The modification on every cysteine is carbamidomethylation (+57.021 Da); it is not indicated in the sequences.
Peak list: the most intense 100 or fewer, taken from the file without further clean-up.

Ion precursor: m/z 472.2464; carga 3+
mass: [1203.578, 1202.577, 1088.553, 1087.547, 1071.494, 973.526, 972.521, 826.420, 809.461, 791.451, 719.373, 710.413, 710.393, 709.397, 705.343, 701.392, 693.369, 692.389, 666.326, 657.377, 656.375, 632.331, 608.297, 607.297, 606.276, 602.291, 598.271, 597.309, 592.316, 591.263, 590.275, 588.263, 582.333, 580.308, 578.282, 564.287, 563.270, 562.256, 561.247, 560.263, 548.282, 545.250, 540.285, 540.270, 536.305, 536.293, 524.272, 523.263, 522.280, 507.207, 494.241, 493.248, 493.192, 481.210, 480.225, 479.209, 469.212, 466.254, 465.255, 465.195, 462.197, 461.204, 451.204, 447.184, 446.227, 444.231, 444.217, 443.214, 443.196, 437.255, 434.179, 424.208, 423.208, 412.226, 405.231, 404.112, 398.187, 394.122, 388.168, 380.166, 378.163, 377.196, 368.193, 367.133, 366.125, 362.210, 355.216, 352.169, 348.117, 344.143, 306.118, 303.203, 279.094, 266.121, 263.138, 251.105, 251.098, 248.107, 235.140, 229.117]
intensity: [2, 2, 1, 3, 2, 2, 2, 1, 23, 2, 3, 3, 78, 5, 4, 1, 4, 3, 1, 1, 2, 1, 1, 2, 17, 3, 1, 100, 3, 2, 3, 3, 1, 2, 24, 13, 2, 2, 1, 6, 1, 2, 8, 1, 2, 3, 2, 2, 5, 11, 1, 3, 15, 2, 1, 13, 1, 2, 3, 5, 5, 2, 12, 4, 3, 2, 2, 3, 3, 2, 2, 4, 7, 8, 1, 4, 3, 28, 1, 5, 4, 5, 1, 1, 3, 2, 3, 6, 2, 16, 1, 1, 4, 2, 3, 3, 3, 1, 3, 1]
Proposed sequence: VLDDYVIGQGHAK
Conf.: secure
Runners-up: none
Molecular formula: C63H99N17O20
Share of listed intensity explained: 64%
Cleavages seen: 8 of 12
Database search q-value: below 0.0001
Protein match: ATP-dependent Clp protease ATP-binding subunit ClpX (clpX, B8GX14)
Protein positions: 72-84
Termini: one end was not made by the enzyme
Residues the ladder does not order: V1-L2, G10-K13
Peak assignments: [(597.309, "y6"), (710.393, "y7"), (394.122, "internal DDY"), (578.282, "a5"), (809.461, "y8"), (606.276, "b5"), (344.143, "internal LDD"), (493.192, "internal DDYV"), (507.207, "internal LDDY"), (412.226, "y4"), (540.285, "y5"), (380.166, "internal GQGH"), (693.369, "y7-NH3"), (378.163, "internal DYV"), (705.343, "b6"), (1087.547, "y10"), (443.214, "b4"), (588.263, "b5-H2O"), (263.138, "internal YV"), (523.263, "y5-NH3"), (972.521, "y9"), (444.217, "b4 13C"), (1202.577, "y11"), (973.526, "y9 13C"), (1203.578, "y11 13C"), (1088.553, "y10 13C"), (405.231, "y8++"), (229.117, "internal LD")]

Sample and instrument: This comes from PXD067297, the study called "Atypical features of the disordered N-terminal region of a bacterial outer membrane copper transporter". The sample was prepared from Caulobacter vibrioides NA1000. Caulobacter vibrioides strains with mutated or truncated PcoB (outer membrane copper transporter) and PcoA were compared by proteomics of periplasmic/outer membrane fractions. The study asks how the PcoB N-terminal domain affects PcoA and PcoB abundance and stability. Sample conditions: strain: NA1000; medium: PYE. Proteolytic enzyme: trypsin. For these measurements the instrument was timsTOF Pro.